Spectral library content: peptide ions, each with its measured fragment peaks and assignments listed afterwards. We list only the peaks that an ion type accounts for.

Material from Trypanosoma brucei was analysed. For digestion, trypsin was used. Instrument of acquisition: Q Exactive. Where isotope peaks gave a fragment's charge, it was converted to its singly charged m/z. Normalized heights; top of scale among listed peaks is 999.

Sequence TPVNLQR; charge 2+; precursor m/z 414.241
```text
m/z = 101.07; intensity = 35; assignment = imm(Q)
m/z = 112.09; intensity = 61; assignment = imm(R-NH3)
m/z = 158.09; intensity = 63; assignment = y1-NH3
m/z = 171.11; intensity = 242; assignment = a2
m/z = 175.12; intensity = 336; assignment = y1
m/z = 199.11; intensity = 141; assignment = b2
m/z = 280.17; intensity = 26; assignment = b3-H2O
m/z = 286.15; intensity = 54; assignment = y2-NH3
m/z = 298.18; intensity = 41; assignment = b3
m/z = 303.18; intensity = 59; assignment = y2
m/z = 405.24; intensity = 36; assignment = precursor-H2O++
m/z = 416.26; intensity = 139; assignment = y3
m/z = 530.31; intensity = 809; assignment = y4
m/z = 629.37; intensity = 668; assignment = y5
m/z = 709.40; intensity = 47; assignment = y6-NH3
m/z = 726.43; intensity = 999; assignment = y6
```
Estimated probability: 99%

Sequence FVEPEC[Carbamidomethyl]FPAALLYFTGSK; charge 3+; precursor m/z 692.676
```text
m/z = 120.08; intensity = 999; assignment = imm(F)
m/z = 129.10; intensity = 107; assignment = y1-H2O
m/z = 130.09; intensity = 34; assignment = y1-NH3
m/z = 136.08; intensity = 350; assignment = imm(Y)
m/z = 147.11; intensity = 152; assignment = y1
m/z = 157.13; intensity = 61; assignment = internal AL-CO
m/z = 185.13; intensity = 33; assignment = internal AL
m/z = 219.15; intensity = 211; assignment = a2
m/z = 229.12; intensity = 32; assignment = internal VE
m/z = 247.14; intensity = 82; assignment = b2
m/z = 291.17; intensity = 104; assignment = y3
m/z = 376.19; intensity = 35; assignment = b3
m/z = 387.13; intensity = 60; assignment = internal PEC[Carbamidomethyl]
m/z = 392.22; intensity = 66; assignment = y4
m/z = 539.28; intensity = 191; assignment = y5
m/z = 702.34; intensity = 398; assignment = y6
m/z = 815.43; intensity = 266; assignment = y7
m/z = 909.38; intensity = 135; assignment = b7
m/z = 928.50; intensity = 40; assignment = y8
m/z = 1070.57; intensity = 44; assignment = y10
m/z = 1167.64; intensity = 44; assignment = y11
```
Estimated probability: 99%

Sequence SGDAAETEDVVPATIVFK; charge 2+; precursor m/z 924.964
```text
m/z = 102.06; intensity = 47; assignment = imm(E)
m/z = 115.09; intensity = 33; assignment = internal AA-CO
m/z = 120.08; intensity = 84; assignment = imm(F)
m/z = 129.10; intensity = 129; assignment = y1-H2O
m/z = 130.09; intensity = 32; assignment = y1-NH3
m/z = 141.10; intensity = 33; assignment = internal PA-CO
m/z = 143.08; intensity = 73; assignment = internal AA
m/z = 145.06; intensity = 49; assignment = b2
m/z = 147.11; intensity = 99; assignment = y1
m/z = 169.10; intensity = 26; assignment = internal PA
m/z = 173.09; intensity = 20; assignment = internal AT
m/z = 185.17; intensity = 41; assignment = internal IV-CO
m/z = 197.13; intensity = 19; assignment = internal VP
m/z = 201.09; intensity = 28; assignment = internal AE
m/z = 213.16; intensity = 25; assignment = internal IV
m/z = 215.14; intensity = 29; assignment = internal TI
m/z = 252.13; intensity = 76; assignment = internal PAT-H2O
m/z = 258.11; intensity = 28; assignment = internal DAA
m/z = 260.09; intensity = 324; assignment = b3
m/z = 270.15; intensity = 61; assignment = internal PAT
m/z = 294.18; intensity = 125; assignment = y2
m/z = 302.14; intensity = 19; assignment = internal AET
m/z = 313.11; intensity = 156; assignment = b4-H2O
m/z = 331.12; intensity = 210; assignment = b4
m/z = 374.17; intensity = 43; assignment = a5
m/z = 383.23; intensity = 119; assignment = internal PATI
m/z = 384.15; intensity = 101; assignment = b5-H2O
m/z = 393.25; intensity = 117; assignment = y3
m/z = 402.16; intensity = 163; assignment = b5
m/z = 482.30; intensity = 157; assignment = internal PATIV
m/z = 503.21; intensity = 19; assignment = a6
m/z = 506.33; intensity = 31; assignment = y4
m/z = 513.19; intensity = 62; assignment = b6-H2O
m/z = 531.21; intensity = 119; assignment = b6
m/z = 607.38; intensity = 23; assignment = y5
m/z = 614.24; intensity = 45; assignment = b7-H2O
m/z = 632.25; intensity = 33; assignment = b7
m/z = 743.28; intensity = 19; assignment = b8-H2O
m/z = 775.47; intensity = 999; assignment = y7
m/z = 858.31; intensity = 21; assignment = b9-H2O
m/z = 874.55; intensity = 225; assignment = y8
m/z = 876.32; intensity = 58; assignment = b9
m/z = 973.60; intensity = 103; assignment = y9
m/z = 1088.64; intensity = 280; assignment = y10
m/z = 1217.69; intensity = 181; assignment = y11
m/z = 1318.72; intensity = 317; assignment = y12
m/z = 1429.76; intensity = 32; assignment = y13-H2O
m/z = 1447.76; intensity = 81; assignment = y13
```
Estimated probability: 99%

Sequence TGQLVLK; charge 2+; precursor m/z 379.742
```text
m/z = 101.07; intensity = 584; assignment = imm(Q)
m/z = 101.11; intensity = 36; assignment = imm(K)
m/z = 129.10; intensity = 685; assignment = y1-H2O
m/z = 130.09; intensity = 515; assignment = y1-NH3
m/z = 131.08; intensity = 359; assignment = a2
m/z = 141.07; intensity = 79; assignment = b2-H2O
m/z = 147.11; intensity = 999; assignment = y1
m/z = 159.08; intensity = 439; assignment = b2
m/z = 242.19; intensity = 128; assignment = y2-H2O
m/z = 260.20; intensity = 851; assignment = y2
m/z = 269.12; intensity = 64; assignment = b3-H2O
m/z = 287.14; intensity = 212; assignment = b3
m/z = 299.17; intensity = 343; assignment = internal GQL
m/z = 341.22; intensity = 105; assignment = internal QLV
m/z = 359.27; intensity = 231; assignment = y3
m/z = 383.19; intensity = 47; assignment = b4-NH3
m/z = 398.24; intensity = 145; assignment = internal GQLV
m/z = 400.22; intensity = 89; assignment = b4
m/z = 472.35; intensity = 354; assignment = y4
m/z = 499.29; intensity = 63; assignment = b5
m/z = 583.38; intensity = 216; assignment = y5-NH3
m/z = 600.41; intensity = 207; assignment = y5
m/z = 640.40; intensity = 121; assignment = y6-NH3
m/z = 657.43; intensity = 754; assignment = y6
```
Estimated probability: 99%

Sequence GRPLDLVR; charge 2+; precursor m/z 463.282
```text
m/z = 112.09; intensity = 25; assignment = imm(R-NH3)
m/z = 158.09; intensity = 52; assignment = y1-NH3
m/z = 175.12; intensity = 205; assignment = y1
m/z = 197.10; intensity = 169; assignment = b2-NH3
m/z = 214.13; intensity = 94; assignment = b2
m/z = 257.16; intensity = 12; assignment = y2-NH3
m/z = 274.19; intensity = 11; assignment = y2
m/z = 326.17; intensity = 28; assignment = internal PLD
m/z = 387.27; intensity = 149; assignment = y3
m/z = 439.26; intensity = 16; assignment = internal PLDL
m/z = 502.30; intensity = 41; assignment = y4
m/z = 539.29; intensity = 192; assignment = b5
m/z = 615.38; intensity = 22; assignment = y5
m/z = 652.38; intensity = 94; assignment = b6
m/z = 712.44; intensity = 366; assignment = y6
m/z = 723.45; intensity = 46; assignment = a7
m/z = 751.45; intensity = 47; assignment = b7
m/z = 851.51; intensity = 10; assignment = y7-NH3
m/z = 925.56; intensity = 999; assignment = precursor
```
Estimated probability: 99%